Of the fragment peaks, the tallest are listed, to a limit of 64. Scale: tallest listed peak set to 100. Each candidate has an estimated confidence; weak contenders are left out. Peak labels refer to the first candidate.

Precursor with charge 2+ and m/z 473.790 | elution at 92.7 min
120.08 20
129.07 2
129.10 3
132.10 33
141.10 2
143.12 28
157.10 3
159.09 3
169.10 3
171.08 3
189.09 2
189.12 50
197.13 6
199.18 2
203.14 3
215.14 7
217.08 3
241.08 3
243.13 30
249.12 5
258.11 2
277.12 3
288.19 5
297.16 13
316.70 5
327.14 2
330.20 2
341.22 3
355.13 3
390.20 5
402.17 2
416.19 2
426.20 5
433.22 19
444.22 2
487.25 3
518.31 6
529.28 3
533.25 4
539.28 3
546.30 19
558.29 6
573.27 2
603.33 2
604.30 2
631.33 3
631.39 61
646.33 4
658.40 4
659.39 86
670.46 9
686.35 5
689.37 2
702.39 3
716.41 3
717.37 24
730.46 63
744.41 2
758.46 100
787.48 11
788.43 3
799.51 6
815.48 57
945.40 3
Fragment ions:
b6 758.46
b5 659.39
a6 730.46
a5 631.39
b7 815.48
y2 189.12
y1 132.10
imm. F 120.08
b3 433.22
b4 546.30
a7 787.48
y6 670.46
a4 518.31
y7 799.51
a2 249.12
y3 288.19
internal VG 157.10
internal VG-CO 129.10
b4-NH3 529.28
b2 277.12
b5 2+ 330.20
b3-NH3 416.19
Shortlist:
  FERLIVGL: almost certain
Modified residues: none
Theoretical neutral mass: 945.5648 Da
Explained intensity: 72%
Bonds covered: 7 of 7
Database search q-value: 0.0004
Protein match: Annexin A6 (ANXA6, P08133)
Protein positions: 82-89
Species: Homo sapiens
Observed mass: 945.565 Da
Probable second peptide in the scan: LEFPAQEL/2 at m/z 473.75, with b2 243.13, b3 390.20, b4 487.25, b5 558.29, b6 686.35

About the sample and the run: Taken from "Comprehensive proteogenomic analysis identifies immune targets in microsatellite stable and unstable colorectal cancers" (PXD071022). Biological source: Homo sapiens. No enzymatic digestion preceded the measurement of these peptides. The instrument was Orbitrap Ascend.